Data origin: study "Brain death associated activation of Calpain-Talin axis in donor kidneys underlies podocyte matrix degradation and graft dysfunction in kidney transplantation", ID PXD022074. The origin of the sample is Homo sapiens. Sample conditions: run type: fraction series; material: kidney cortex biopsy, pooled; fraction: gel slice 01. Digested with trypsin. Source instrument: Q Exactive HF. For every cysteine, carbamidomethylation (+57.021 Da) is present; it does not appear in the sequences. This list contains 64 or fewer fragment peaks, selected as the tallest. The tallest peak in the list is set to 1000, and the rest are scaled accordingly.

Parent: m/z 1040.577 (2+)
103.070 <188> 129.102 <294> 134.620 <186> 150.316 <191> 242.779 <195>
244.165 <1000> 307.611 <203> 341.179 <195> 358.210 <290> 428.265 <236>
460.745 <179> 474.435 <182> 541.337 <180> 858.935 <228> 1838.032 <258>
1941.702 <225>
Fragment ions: 244.165 [y2 +PK], 358.210 [y3 +N], 428.265 [b3 +KWL], 129.102 [y1-H2O], 341.179 [y3-NH3]
Candidate: KWLISTDLDQPAAIAVNPK (60%) or another sequence or form (40%)
Measured neutral mass: 2079.139 Da